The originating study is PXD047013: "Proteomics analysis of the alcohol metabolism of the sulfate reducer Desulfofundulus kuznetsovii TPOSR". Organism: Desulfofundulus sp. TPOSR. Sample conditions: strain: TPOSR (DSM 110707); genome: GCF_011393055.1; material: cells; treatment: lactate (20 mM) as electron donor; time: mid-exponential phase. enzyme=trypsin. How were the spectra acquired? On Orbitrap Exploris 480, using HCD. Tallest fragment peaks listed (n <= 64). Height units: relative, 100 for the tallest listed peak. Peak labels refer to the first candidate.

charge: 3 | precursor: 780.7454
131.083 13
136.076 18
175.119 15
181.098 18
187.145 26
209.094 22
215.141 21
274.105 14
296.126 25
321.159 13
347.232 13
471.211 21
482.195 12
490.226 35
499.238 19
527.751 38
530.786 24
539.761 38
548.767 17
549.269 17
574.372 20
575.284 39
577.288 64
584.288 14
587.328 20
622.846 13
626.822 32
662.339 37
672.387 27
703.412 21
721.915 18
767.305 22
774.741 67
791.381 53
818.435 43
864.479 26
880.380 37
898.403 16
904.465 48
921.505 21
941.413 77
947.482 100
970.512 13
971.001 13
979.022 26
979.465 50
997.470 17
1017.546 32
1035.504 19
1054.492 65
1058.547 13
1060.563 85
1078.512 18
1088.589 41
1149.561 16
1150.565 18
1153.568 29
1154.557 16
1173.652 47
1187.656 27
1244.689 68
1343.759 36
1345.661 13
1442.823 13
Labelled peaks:
- 175.12: y1
- 574.37: y5
- 703.41: y6
- 818.44: y7
- 947.48: y8
- 1060.56: y9
- 530.79: y9(2+)
- 1173.65: y10
- 587.33: y10(2+)
- 1244.69: y11
- 622.85: y11(2+)
- 1343.76: y12
- 672.39: y12(2+)
- 1442.82: y13
- 721.92: y13(2+)
- 864.48: y16(2+)
- 921.51: y17(2+)
- 979.02: y18(2+)
- 898.40: b9
- 997.47: b10
- 970.51: y18-NH3(2+)
- 209.09: b2-NH3
- 296.13: b3-NH3
- 482.20: b5-NH3
- 767.31: b8-H2O
- 880.38: b9-H2O
- 979.47: b10-H2O
- 1078.51: b11-H2O
- 1149.56: b12-H2O
- 774.74: parent-H2O(3+)
- 274.11: internal SAD
- 1150.57: b12-H2O+i
Putative peptide: QPSADNGDIVVALLEDEATVKR
Confidence in the match: confident, 99%
PTMs: none
Chemical formula: C99H166N28O37
Monoisotopic mass: 2339.1969 Da
Precursor mass error: +7.5 ppm
Matched intensity: 51%
Backbone bonds with an ion: 13 of 21
Protein: LexA repressor (lexA, A0A1M6BKH9)
Observed mass: 2339.214 Da
Residues whose order the peaks leave open: Q1-A4, G7-I9, A18-K21